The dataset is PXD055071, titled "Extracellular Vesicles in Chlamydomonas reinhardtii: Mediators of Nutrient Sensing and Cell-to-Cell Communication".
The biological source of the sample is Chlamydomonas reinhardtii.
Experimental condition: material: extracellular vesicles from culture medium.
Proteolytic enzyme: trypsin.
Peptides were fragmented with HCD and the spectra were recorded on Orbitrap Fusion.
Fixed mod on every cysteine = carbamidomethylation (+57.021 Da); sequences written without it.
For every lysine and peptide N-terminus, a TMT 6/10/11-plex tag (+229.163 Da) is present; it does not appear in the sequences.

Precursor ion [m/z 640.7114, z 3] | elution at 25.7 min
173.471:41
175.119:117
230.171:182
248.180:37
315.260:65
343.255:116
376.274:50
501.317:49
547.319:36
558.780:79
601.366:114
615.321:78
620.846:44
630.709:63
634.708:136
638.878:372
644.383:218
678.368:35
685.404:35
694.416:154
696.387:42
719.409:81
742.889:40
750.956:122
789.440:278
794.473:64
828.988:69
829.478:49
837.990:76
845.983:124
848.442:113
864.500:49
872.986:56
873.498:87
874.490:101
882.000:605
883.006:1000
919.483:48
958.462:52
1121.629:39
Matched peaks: y1 (175.119), intact tag (230.171), a1 (315.260), b1 (343.255), b5(2+) (501.317), b7(2+) (601.366), parent-H2O(3+) (634.708), y10(2+) (638.878), b4 (644.383), b9-H2O(2+) (685.404), b9(2+) (694.416), y11(2+) (696.387), y7 (719.409), b10(2+) (750.956), y13(2+) (789.440), b11(2+) (794.473), b12-H2O(2+) (828.988), b12-NH3(2+) (829.478), b12(2+) (837.990), y8 (848.442), b13-H2O(2+) (864.500), b13(2+) (873.498), y9 (919.483)
Rank 1: ISVDKAESVLSSAR (confidence 0.99)
PTMs: only the fixed ones | Elemental formula: C77[13C]8H148N20[15N]2O27 | Calculated monoisotopic mass: 1919.1093 Da | Share of listed intensity explained: 52% | Cleavages seen: 11 of 13 | Residues whose order the peaks leave open: S2-V3, S8-V9